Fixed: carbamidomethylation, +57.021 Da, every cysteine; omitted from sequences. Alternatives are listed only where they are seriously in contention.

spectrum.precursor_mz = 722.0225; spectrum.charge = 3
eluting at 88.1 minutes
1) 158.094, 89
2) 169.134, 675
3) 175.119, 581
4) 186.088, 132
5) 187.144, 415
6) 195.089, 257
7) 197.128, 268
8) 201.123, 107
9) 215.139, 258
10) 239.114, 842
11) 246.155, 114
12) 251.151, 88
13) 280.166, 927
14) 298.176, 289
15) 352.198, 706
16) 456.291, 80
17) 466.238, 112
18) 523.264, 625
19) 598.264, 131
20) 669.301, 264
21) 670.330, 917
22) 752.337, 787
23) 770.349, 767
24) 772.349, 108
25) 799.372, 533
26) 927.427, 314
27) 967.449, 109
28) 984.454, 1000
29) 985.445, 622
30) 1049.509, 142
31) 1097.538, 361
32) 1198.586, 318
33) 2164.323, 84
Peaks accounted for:
984.454: y9
280.166: int TPV-H2O
670.330: y6
239.114: b2
752.337: b7-H2O
770.349: b7
352.198: b3
169.134: int PV-CO
523.264: y5
175.119: y1
799.372: y7
187.144: int TL-CO
1097.538: y10
1198.586: y11
927.427: y8
298.176: int TPV
197.128: int PV
669.301: b6
215.139: int TL
1049.509: b10-H2O
186.088: int GQ
598.264: b5
246.155: y2
466.238: y4
201.123: int VT
158.094: y1-NH3
251.151: int HL
Putative peptide: THLMDATPVTLGQEFGGYAR, 99%
Chemical formula: C95H146N26O30S; Share of listed intensity explained: 90%; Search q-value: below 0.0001; Measured neutral mass: 2163.046 Da

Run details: The material is from Microbacterium sp. LEw-1055. The digest was prepared with trypsin. Mass spectrometer used: Q Exactive HF.